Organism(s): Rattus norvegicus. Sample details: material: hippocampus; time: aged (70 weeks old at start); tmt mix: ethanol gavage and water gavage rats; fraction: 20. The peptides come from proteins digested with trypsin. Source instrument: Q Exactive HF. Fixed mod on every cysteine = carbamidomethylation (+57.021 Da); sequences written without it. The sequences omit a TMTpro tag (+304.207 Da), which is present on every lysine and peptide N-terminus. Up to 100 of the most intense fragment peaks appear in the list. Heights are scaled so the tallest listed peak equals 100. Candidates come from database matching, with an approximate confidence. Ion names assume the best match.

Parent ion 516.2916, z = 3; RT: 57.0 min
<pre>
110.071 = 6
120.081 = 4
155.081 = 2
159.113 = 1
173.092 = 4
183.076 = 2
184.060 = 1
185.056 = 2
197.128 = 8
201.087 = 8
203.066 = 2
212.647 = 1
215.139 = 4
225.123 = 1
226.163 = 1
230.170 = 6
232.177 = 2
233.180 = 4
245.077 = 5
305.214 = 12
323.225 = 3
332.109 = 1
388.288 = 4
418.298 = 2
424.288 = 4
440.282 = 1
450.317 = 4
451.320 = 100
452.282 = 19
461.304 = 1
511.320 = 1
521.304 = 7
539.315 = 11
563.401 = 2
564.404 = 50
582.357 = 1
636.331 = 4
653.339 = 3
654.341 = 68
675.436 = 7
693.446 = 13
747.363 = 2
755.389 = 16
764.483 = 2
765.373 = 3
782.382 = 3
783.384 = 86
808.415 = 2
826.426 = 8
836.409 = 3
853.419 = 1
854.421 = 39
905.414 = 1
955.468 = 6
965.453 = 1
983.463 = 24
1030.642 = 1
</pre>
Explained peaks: 451.320 = y1 +K | 226.163 = y1++ | 564.404 = y2 +L | 693.446 = y3 +E | 764.483 = y4 +A | 452.282 = b1 +F | 539.315 = b2 +S | 654.341 = b3 +D | 783.384 = b4 +E | 854.421 = b5 +A | 983.463 = b6 +E | 675.436 = y3-H2O | 521.304 = b2-H2O | 636.331 = b3-H2O | 765.373 = b4-H2O | 836.409 = b5-H2O | 965.453 = b6-H2O | 424.288 = a1 | 511.320 = a2 | 755.389 = a4 | 826.426 = a5 | 955.468 = a6 | 173.092 = EA-CO internal | 183.076 = EA-H2O internal | 185.056 = SD-H2O internal | 201.087 = EA internal | 203.066 = SD internal | 245.077 = DE internal | 332.109 = SDE internal | 120.081 = imm(F) | 305.214 = intact tag
Possible sequences:
- FSDEAELK (prob. 99%)
Mods: only the fixed ones
Chemical formula: C57[13C]14H113N11[15N]4O22
Monoisotopic mass: 1545.8536 Da
Error: -0.4 ppm
From protein: Neogenin (Neo1, P97603)
Position in protein: 200-207
Taxon: Rattus norvegicus